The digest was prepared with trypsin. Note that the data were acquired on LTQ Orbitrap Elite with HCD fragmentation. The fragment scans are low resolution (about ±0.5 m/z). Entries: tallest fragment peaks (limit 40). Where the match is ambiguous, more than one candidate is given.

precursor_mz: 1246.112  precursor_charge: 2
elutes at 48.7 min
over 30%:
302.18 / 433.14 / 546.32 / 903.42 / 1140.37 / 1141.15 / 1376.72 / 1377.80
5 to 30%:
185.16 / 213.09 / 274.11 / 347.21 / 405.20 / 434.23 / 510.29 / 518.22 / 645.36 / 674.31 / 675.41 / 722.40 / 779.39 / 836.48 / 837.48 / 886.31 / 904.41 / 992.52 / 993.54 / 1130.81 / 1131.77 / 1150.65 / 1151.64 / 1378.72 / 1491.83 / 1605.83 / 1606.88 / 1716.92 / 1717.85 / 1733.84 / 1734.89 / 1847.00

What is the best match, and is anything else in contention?
VIPGFMIQGGDPEGTGVGGPDYSIK - confident, 99%

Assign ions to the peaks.
  185.16 a2
  213.09 b2
  347.21 y3
  510.29 y4
  645.36 b6
  722.40 y6
  779.39 y7
  836.48 y8
  837.48 y8 iso1
  886.31 b8
  992.52 y10
  993.54 y10 iso1
  1140.37 y23^2
  1150.65 y12
  1151.64 y12 iso1
  1376.72 y14
  1377.80 y14 iso1
  1491.83 y15
  1605.83 y17
  1606.88 y17 iso1
  1733.84 y18
  1734.89 y18 iso1
  1847.00 y19

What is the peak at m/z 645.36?
That peak, m/z 645.36, is b6: the first 6 residues (VIPGFM), charge 1+.

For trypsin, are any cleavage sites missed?
No site was missed.